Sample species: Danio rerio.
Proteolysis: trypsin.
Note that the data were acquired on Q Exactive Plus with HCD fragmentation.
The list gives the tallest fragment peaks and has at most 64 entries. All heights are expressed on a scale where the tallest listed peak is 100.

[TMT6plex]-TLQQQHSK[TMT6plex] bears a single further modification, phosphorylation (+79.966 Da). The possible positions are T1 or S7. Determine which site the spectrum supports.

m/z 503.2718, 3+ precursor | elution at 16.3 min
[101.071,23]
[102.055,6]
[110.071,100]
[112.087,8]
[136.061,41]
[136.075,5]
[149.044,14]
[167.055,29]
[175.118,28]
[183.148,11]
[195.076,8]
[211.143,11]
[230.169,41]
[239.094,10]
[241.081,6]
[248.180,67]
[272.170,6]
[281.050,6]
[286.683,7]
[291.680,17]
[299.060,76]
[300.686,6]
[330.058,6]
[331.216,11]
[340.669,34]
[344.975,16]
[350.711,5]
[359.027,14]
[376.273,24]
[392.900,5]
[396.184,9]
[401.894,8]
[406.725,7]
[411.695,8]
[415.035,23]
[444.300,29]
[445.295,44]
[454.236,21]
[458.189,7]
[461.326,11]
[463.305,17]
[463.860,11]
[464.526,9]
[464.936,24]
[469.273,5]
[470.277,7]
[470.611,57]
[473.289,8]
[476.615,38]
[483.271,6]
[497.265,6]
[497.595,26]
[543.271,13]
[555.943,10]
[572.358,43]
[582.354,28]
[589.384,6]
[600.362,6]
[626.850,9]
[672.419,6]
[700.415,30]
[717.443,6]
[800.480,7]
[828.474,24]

The modified residue is S7: [TMT6plex]-TLQQQHS[Phospho]K[TMT6plex]. S7 fits y3^2 at 340.669, b3 at 572.358 and b4 at 700.415; the alternative, T1, fails to.

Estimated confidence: firm, 99%
Fragment ions:
ion	m/z
imm. Q	101.071
imm. H	110.071
intact tag	230.169
y3-98^2	291.680
b1	331.216
y3^2	340.669
y1	376.273
y4-17^2	396.184
b2	444.300
y2-98	445.295
parent-98^3	470.611
b6^2	483.271
parent-18^3	497.265
parent-17^3	497.595
y2	543.271
b3	572.358
y3-98	582.354
a4	672.419
b4	700.415
a5	800.480
b5	828.474